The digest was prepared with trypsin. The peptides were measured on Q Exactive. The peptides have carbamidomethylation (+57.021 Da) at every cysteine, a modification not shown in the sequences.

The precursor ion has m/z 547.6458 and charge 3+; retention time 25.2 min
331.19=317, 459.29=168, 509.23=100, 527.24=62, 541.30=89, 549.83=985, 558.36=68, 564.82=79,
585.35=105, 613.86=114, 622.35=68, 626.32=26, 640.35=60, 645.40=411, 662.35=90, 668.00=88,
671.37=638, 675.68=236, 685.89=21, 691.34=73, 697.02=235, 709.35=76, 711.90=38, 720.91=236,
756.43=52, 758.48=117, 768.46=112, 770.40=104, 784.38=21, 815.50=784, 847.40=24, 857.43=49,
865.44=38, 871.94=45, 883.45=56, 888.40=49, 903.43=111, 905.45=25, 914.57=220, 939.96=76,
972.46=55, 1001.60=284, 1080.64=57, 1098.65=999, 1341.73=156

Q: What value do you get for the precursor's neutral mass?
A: First m/z − 1.00728, then × 3: 1639.916 Da.

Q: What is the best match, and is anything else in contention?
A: VTVN[Deamidated]GAPSVGISVKPSK
Confidence in the match: 99%
Alternative assignments: n/a

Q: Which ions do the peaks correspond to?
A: y4 at 459.29, PSVGIS internal at 541.30, y11^2 at 549.83, y5 at 558.36, y12^2 at 585.35, y13^2 at 613.86, y6 at 645.40, y14^2 at 671.37, b8-H2O at 709.35, y15-H2O^2 at 711.90, y15^2 at 720.91, y7 at 758.48, y8 at 815.50, b10-H2O at 865.44, b10 at 883.45, y9 at 914.57, y10 at 1001.60, y11-H2O at 1080.64, y11 at 1098.65, y14 at 1341.73